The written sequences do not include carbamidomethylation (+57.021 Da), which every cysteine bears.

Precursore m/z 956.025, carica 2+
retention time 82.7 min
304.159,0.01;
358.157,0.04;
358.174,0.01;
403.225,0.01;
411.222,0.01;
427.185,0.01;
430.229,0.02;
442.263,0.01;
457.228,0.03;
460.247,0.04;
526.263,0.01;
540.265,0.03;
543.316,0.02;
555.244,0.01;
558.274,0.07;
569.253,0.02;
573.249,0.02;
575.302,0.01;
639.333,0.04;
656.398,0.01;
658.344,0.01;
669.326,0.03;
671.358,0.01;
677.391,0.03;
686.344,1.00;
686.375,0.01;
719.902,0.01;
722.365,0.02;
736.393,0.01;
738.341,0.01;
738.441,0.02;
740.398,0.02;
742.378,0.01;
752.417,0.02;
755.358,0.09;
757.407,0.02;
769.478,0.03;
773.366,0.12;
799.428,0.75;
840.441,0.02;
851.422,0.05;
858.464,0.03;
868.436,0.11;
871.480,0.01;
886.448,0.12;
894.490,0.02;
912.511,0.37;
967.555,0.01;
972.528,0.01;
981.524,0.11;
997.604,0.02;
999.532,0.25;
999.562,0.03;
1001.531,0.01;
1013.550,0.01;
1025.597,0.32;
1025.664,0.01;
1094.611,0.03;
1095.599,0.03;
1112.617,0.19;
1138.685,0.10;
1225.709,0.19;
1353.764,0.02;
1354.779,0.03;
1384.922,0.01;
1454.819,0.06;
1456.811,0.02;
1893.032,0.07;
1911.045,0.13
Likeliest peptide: IDEVTQSLLILPEGVER
Confidence in the match: 99%
Theoretical neutral mass: 1910.0361 Da
Cleavages seen: 12 of 16
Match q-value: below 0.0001
Protein match: Alpha-2-macroglobulin-like (LOC113048781, A0A6P6K2K7)
Protein positions: 907-923
Precursor neutral mass: 1910.035 Da
Order taken from the database: I1-E3, P12-E13, E16-R17
Marked peaks: 304.16 y2+, 403.23 y3+, 460.25 y4+, 799.43 y7+, 912.51 y8+, 1025.60 y9+, 1138.69 y10+, 1353.76 y12+, 677.39 y12++, 1454.82 y13+, 358.16 b3+, 457.23 b4+, 558.27 b5+, 686.34 b6+, 773.37 b7+, 886.45 b8+, 999.53 b9+, 1112.62 b10+, 1225.71 b11+, 669.33 y6-NH3+, 894.49 y8-H2O+, 540.27 b5-H2O+, 755.36 b7-H2O+, 868.44 b8-H2O+, 981.52 b9-H2O+, 1094.61 b10-H2O+, 1095.60 b10-NH3+, 1911.05 prec+, 430.23 TQSL internal, 442.26 QSLL internal

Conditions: Digestion enzyme: trypsin. The data come from timsTOF Pro.